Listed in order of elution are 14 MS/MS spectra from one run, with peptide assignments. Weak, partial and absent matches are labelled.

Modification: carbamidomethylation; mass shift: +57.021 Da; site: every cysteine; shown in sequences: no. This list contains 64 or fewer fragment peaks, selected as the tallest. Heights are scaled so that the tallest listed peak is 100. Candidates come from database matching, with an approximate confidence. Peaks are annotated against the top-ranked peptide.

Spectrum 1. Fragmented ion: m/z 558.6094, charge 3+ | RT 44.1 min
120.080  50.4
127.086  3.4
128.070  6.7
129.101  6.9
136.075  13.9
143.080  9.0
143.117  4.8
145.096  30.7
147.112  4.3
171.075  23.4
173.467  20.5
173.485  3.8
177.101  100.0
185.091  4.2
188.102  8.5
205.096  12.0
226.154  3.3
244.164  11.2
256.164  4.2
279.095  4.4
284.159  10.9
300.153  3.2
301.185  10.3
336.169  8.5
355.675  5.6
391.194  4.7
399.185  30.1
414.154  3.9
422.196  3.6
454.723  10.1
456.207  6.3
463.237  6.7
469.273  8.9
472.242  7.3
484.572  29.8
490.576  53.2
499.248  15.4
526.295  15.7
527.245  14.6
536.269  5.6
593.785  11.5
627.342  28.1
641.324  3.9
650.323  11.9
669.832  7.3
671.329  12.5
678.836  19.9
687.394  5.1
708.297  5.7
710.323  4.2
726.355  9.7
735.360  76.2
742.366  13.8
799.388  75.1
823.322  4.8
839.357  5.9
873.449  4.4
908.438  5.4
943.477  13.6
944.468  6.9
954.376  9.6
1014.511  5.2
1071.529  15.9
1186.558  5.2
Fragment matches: none
Matches: unknown

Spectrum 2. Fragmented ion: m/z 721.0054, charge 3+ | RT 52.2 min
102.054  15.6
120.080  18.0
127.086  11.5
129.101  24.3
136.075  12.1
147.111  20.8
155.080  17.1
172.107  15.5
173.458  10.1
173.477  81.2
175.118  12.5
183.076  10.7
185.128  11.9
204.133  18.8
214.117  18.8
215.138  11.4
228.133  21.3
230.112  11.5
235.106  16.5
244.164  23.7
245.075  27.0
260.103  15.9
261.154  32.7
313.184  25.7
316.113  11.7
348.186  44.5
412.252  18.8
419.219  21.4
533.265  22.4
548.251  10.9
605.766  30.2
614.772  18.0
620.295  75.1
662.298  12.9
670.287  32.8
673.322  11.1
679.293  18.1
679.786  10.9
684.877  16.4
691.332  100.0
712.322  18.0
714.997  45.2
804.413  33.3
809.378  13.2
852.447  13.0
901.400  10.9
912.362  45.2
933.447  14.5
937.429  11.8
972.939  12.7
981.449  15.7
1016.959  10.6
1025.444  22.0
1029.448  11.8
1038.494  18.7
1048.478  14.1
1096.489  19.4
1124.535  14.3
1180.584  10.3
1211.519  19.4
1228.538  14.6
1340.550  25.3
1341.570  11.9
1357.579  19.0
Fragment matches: none
Matches: unidentified

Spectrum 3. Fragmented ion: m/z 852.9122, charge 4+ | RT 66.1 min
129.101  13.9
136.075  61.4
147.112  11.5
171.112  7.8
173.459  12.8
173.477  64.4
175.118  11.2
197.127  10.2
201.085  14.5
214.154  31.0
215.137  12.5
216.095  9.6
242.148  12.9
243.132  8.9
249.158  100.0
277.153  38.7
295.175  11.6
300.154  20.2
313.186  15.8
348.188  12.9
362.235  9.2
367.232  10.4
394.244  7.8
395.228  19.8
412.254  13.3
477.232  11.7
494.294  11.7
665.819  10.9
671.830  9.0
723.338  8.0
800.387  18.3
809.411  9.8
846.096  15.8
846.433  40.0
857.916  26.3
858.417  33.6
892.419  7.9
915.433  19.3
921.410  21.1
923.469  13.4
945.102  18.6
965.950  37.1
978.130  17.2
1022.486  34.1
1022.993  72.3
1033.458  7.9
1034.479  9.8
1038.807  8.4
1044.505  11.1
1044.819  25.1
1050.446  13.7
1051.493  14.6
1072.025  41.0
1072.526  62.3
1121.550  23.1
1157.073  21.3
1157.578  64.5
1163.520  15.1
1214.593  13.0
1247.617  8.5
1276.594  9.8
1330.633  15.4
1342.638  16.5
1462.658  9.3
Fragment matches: 147.112 -> y1 +K; 362.235 -> y3 +SK; 923.469 -> y8; 1214.593 -> y10 +YQ; 1342.638 -> y12 +GA; 671.830 -> y12^2+; 277.153 -> b2 +YL; 348.188 -> b3 +A; 477.232 -> b4 +E; 129.101 -> y1-18; 249.158 -> a2; 216.095 -> int(ASG); 300.154 -> int(AEV); 136.075 -> imm(Y)
Matches:
  YLAEVASGEDRTETITNSQGAYQDAFDISKK selected as M+1 [85%]

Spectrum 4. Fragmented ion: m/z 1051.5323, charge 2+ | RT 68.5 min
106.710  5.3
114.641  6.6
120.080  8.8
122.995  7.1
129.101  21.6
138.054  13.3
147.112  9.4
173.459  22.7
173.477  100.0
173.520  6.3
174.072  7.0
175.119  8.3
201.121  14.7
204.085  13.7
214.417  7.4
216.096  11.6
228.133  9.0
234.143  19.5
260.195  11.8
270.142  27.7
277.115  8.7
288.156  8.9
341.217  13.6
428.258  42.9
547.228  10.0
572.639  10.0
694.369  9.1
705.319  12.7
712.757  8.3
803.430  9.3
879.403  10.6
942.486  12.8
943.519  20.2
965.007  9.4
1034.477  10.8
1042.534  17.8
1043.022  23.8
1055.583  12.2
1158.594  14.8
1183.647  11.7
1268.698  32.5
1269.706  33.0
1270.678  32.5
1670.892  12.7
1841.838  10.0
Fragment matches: 175.119 -> y1 +R; 428.258 -> y4 +PVG; 942.486 -> y9; 1055.583 -> y10 +I; 1183.647 -> y11 +Q; 1270.678 -> y12 +S; 1670.892 -> y16; 1042.534 -> parent-17^2+
Matches:
  KACADATLSQITANIDPVGR selected as M+1 [90%]

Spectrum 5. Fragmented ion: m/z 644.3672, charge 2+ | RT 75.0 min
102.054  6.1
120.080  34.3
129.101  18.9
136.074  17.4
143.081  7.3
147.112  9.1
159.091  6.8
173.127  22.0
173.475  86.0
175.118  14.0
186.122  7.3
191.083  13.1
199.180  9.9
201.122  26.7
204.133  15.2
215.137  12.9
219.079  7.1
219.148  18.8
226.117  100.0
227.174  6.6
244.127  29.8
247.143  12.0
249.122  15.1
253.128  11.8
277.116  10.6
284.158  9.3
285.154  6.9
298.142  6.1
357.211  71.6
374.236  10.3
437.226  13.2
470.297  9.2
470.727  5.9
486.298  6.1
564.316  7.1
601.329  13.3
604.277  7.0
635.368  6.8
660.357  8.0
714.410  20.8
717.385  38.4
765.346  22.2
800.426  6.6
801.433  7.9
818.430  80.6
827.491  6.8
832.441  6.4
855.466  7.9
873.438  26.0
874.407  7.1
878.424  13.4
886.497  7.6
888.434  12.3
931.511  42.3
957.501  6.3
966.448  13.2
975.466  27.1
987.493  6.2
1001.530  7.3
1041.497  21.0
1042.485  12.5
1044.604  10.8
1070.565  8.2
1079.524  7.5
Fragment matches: 147.112 -> y1 +K; 204.133 -> y2 +G; 374.236 -> y4 +GI; 660.357 -> y7 +ANT; 717.385 -> y8 +G; 818.430 -> y9 +T; 931.511 -> y10 +I; 1044.604 -> y11 +L; 244.127 -> b2 +[Carbamyl]-TV; 357.211 -> b3 +L; 470.297 -> b4 +I; 129.101 -> y1-18; 186.122 -> y2-18; 800.426 -> y9-18; 226.117 -> b2-18
Matches:
  [Carbamyl]-TVLITGANTGIGK [75%]
  [Carbamyl]-TVIITGANTGIGK [10%]

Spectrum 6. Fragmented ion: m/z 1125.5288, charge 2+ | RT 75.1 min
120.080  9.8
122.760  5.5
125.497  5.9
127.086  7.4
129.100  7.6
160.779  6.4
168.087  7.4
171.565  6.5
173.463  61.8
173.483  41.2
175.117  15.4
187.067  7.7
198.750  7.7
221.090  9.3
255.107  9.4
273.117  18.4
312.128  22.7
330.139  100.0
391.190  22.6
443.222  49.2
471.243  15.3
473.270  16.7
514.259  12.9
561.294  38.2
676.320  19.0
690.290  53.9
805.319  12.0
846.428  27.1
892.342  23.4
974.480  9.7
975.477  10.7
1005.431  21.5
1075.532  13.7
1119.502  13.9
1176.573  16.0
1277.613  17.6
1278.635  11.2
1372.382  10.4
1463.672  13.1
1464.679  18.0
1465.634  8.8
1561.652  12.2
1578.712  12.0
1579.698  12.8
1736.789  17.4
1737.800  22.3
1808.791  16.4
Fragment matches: 175.117 -> y1 +R; 391.190 -> y3 +SE; 561.294 -> y5 +GL; 676.320 -> y6 +D; 846.428 -> y8 +GL; 974.480 -> y9 +Q; 1075.532 -> y10 +T; 1176.573 -> y11 +T; 1277.613 -> y12 +T; 1463.672 -> y14 +GE; 1578.712 -> y15 +D; 1736.789 -> y17 +GT; 273.117 -> b3 +[Carbamyl]-GTA; 330.139 -> b4 +G; 443.222 -> b5 +L; 514.259 -> b6 +A; 255.107 -> b3-18; 312.128 -> b4-18; 975.477 -> y9 isotope; 1464.679 -> y14 isotope; 1737.800 -> y17 isotope
Matches:
  [Carbamyl]-GTAGLAGTDGETTTQGLDGLSER [90%]

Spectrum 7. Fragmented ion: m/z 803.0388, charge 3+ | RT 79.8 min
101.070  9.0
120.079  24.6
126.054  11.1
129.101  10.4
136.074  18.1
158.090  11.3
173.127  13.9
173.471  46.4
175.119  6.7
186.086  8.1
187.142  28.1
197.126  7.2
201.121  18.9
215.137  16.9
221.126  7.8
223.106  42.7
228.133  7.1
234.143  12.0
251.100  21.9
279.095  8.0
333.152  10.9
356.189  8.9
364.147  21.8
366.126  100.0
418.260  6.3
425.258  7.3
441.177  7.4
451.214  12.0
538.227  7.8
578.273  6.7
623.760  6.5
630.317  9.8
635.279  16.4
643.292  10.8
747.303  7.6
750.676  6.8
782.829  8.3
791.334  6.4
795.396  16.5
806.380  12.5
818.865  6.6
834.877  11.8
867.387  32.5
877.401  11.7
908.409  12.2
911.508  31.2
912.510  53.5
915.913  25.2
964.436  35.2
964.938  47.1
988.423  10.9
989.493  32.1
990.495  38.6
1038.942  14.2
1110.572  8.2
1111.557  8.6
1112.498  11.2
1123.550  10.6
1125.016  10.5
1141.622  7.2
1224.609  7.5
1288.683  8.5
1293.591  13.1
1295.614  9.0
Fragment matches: 234.143 -> y2 +SK; 418.260 -> y4 +AI; 1293.591 -> y11; 818.865 -> y14^2+ +PMD; 867.387 -> y15^2+ +P; 915.913 -> y16^2+ +P; 964.436 -> y17^2+ +P; 251.100 -> b2 +SY; 366.126 -> b3 +D; 129.101 -> y1-18; 201.121 -> y4-17^2+; 223.106 -> a2; 441.177 -> int(PPMD); 538.227 -> int(PPPMD); 635.279 -> int(PPPPMD); 120.079 -> imm(F); 136.074 -> imm(Y); 964.938 -> y17^2+ isotope
Matches:
  SYDIPPPPMDPDHDFYTAISK selected as M+1 [90%]

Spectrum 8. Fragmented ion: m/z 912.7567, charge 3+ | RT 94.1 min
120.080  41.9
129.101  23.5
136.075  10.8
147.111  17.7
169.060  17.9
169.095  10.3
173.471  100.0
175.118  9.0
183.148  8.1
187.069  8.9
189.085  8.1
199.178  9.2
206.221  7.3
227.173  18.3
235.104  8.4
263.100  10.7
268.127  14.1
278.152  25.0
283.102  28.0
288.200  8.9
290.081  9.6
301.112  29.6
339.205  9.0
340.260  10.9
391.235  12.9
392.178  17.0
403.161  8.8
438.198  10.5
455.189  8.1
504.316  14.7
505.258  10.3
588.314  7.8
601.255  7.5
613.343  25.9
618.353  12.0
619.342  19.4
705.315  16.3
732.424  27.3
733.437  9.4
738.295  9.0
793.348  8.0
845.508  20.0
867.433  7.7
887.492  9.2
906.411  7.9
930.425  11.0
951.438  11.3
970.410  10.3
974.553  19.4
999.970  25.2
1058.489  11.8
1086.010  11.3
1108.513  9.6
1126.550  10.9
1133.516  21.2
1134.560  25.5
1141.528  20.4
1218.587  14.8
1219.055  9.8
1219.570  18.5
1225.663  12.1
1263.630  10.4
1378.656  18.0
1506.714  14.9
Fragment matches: 147.111 -> y1 +K; 278.152 -> y2 +M; 391.235 -> y3 +I; 504.316 -> y4 +I; 619.342 -> y5 +D; 732.424 -> y6 +L; 845.508 -> y7 +I; 974.553 -> y8 +E; 1134.560 -> y9 +C; 1263.630 -> y10 +E; 1378.656 -> y11 +D; 1506.714 -> y13 +GA; 951.438 -> y17^2+; 999.970 -> y18^2+ +P; 1133.516 -> y21^2+ +PP[Oxidation]G; 187.069 -> b2 +EG; 301.112 -> b3 +N; 738.295 -> b8; 129.101 -> y1-18; 169.060 -> b2-18; 283.102 -> b3-18; 268.127 -> int(P[Oxidation]GP); 403.161 -> int(CEI); 438.198 -> int(P[Oxidation]GPP[Oxidation]G)
Matches:
  EGNP[Oxidation]GPP[Oxidation]GPP[Oxidation]GPQGADECEILDIIMK [35%]
  EGNPGP[Oxidation]P[Oxidation]GPP[Oxidation]GPQGADECEILDIIMK [30%]

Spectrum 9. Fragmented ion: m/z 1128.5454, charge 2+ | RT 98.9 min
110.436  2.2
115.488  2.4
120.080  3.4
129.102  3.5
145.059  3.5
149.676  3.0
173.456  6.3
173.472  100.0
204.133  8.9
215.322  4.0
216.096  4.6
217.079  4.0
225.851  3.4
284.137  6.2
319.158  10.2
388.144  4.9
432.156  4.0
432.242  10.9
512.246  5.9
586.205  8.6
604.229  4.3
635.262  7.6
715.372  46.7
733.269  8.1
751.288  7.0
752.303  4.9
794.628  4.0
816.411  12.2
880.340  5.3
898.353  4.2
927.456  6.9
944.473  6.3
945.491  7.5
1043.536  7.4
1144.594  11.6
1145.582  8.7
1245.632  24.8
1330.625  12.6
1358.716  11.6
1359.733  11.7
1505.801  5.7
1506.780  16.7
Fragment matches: 204.133 -> y2 +GK; 319.158 -> y3 +D; 432.242 -> y4 +L; 715.372 -> y6 +PW; 816.411 -> y7 +T; 944.473 -> y8 +Q; 1043.536 -> y9 +V; 1144.594 -> y10 +T; 1245.632 -> y11 +T; 1358.716 -> y12 +I; 1505.801 -> y13 +F; 217.079 -> b2 +DT; 604.229 -> b6; 751.288 -> b7 +F; 898.353 -> b8 +F; 129.102 -> y1-18; 927.456 -> y8-17; 586.205 -> b6-18; 733.269 -> b7-18; 880.340 -> b8-18; 145.059 -> int(GS); 216.096 -> int(SQ); 284.137 -> int(PW); 388.144 -> int(N[Deamidated]GSQ); 512.246 -> int(PWLD); 120.080 -> imm(F)
Matches:
  DTN[Deamidated]GSQFFITTVQTPWLDGK [55%]
  DTNGSQ[Deamidated]FFITTVQTPWLDGK [40%]

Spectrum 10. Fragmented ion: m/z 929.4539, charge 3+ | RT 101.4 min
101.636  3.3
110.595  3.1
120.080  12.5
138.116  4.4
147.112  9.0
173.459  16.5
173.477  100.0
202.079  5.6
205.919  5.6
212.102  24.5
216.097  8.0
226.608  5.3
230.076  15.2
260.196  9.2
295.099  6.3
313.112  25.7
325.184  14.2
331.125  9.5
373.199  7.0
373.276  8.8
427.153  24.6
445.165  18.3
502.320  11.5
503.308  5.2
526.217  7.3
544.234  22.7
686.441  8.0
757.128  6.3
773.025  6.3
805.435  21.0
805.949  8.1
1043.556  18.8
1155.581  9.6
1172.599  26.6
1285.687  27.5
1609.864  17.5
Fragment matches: 147.112 -> y1 +K; 260.196 -> y2 +L; 373.276 -> y3 +L; 502.320 -> y4 +E; 686.441 -> y6 +AL; 1043.556 -> y9 +NNE; 1172.599 -> y10 +E; 1285.687 -> y11 +L; 1609.864 -> y14 +PNI; 805.435 -> y14^2+; 230.076 -> b2 +[Carbamyl]-DA; 331.125 -> b3 +T; 445.165 -> b4 +N; 544.234 -> b5 +V; 1155.581 -> y10-17; 313.112 -> b3-18; 427.153 -> b4-18; 526.217 -> b5-18; 202.079 -> a2; 212.102 -> int(PN); 216.097 -> int(TN); 325.184 -> int(PNI); 120.080 -> imm(F)
Matches:
  [Carbamyl]-DATNVGDEGGFAPNILENNEALELLK [90%]

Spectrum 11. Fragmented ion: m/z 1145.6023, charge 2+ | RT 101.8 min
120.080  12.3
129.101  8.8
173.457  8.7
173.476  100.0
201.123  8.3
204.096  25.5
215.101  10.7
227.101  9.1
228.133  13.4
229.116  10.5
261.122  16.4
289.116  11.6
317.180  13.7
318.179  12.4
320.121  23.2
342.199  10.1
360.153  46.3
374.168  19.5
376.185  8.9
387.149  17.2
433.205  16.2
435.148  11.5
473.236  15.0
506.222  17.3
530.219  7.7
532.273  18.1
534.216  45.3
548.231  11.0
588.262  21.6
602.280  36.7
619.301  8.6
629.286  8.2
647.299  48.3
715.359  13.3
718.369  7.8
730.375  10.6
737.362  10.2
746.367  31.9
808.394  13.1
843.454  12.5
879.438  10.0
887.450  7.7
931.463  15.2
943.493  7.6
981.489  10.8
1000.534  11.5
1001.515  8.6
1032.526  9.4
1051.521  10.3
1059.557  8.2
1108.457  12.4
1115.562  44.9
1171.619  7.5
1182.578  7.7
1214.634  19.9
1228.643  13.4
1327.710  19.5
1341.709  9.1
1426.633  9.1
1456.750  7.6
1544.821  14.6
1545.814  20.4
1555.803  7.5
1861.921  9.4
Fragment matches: 204.096 -> y2 +NA; 317.180 -> y3 +I; 1544.821 -> y15; 215.101 -> b2 +DV; 387.149 -> b4 +DG; 534.216 -> b5 +F; 647.299 -> b6 +L; 746.367 -> b7 +V; 629.286 -> b6-18; 808.394 -> b16-17^2+; 506.222 -> a5; 619.301 -> a6; 718.369 -> a7; 318.179 -> int(GFL); 320.121 -> int(DGF); 342.199 -> int(IDI); 374.168 -> int(PEF); 376.185 -> int(FID); 433.205 -> int(DGFL); 602.280 -> int(PEFID); 715.359 -> int(PEFIDI); 120.080 -> imm(F); 1545.814 -> y15 isotope
Matches:
  DVDGFLVGGASLKPEFIDIINA [90%]

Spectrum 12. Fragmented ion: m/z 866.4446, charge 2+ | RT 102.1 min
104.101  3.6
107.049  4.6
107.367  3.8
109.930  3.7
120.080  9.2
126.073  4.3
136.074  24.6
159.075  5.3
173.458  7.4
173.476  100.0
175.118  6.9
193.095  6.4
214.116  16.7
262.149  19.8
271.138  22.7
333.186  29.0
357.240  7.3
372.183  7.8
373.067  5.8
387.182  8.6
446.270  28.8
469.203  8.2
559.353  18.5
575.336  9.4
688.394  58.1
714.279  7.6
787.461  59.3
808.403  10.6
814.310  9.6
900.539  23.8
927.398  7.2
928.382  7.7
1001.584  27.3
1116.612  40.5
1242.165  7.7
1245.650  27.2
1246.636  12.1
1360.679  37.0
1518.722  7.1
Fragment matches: 175.118 -> y1 +R; 262.149 -> y2 +S; 333.186 -> y3 +A; 446.270 -> y4 +L; 559.353 -> y5 +I; 688.394 -> y6 +E; 787.461 -> y7 +V; 900.539 -> y8 +L; 1001.584 -> y9 +T; 1116.612 -> y10 +D; 1245.650 -> y11 +E; 1360.679 -> y12 +D; 214.116 -> b2 +[Carbamyl]-GL; 271.138 -> b3 +G; 372.183 -> b4 +T; 469.203 -> b5-18; 814.310 -> b8-18; 927.398 -> b9-18; 159.075 -> int(GT); 387.182 -> int(LGTD)
Matches:
  [Carbamyl]-GLGTDEDTLVEILASR [85%]

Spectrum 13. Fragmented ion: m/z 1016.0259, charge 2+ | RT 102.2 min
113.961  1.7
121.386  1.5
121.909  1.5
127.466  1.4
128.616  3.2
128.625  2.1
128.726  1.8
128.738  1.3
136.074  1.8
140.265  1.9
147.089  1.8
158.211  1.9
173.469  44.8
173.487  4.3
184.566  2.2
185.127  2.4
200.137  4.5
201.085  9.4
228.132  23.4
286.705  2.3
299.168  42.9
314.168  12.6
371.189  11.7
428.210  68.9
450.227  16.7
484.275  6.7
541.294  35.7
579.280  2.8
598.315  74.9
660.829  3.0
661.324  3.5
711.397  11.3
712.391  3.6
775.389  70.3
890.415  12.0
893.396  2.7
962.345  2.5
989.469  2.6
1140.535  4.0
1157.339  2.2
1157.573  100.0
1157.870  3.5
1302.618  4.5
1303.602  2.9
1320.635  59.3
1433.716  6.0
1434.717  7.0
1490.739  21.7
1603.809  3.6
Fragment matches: 450.227 -> y4; 775.389 -> y7 +PLD; 890.415 -> y8 +D; 1157.573 -> y11 +PAV; 1320.635 -> y12 +Y; 1433.716 -> y13 +I; 1490.739 -> y14 +G; 1603.809 -> y15 +L; 228.132 -> b2 +[Carbamyl]-AI; 299.168 -> b3 +A; 428.210 -> b4 +E; 541.294 -> b5 +L; 598.315 -> b6 +G; 711.397 -> b7 +I; 1140.535 -> y11-17; 1302.618 -> y12-18; 1303.602 -> y12-17; 200.137 -> a2; 185.127 -> int(IA); 201.085 -> int(AE); 314.168 -> int(IAE); 371.189 -> int(AELG); 136.074 -> imm(Y); 1434.717 -> y13 isotope
Matches:
  [Carbamyl]-AIAELGIYPAVDPLDSTSR [90%]

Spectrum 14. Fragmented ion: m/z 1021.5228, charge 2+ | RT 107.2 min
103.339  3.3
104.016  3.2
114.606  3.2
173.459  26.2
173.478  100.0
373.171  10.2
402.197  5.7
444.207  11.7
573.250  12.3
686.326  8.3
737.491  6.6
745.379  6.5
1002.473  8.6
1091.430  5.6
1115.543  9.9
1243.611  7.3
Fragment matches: 745.379 -> y7; 1002.473 -> y9 +QE; 1115.543 -> y10 +L; 1243.611 -> y11 +Q; 373.171 -> b3 +[Carbamyl]-SLE; 444.207 -> b4 +A; 573.250 -> b5 +E; 686.326 -> b6 +L
Matches:
  [Carbamyl]-SLEAELLQLQEDLAAAER [40%]

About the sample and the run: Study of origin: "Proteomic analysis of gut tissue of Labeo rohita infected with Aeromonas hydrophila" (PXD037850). This sample is of Labeo rohita origin. Recorded for this sample: material: intestine tissue; treatment: vehicle (PBS injection); time: 48 hours post infection. Digestion: trypsin. The mass spectrometer used was Orbitrap Fusion, with HCD as the fragmentation method.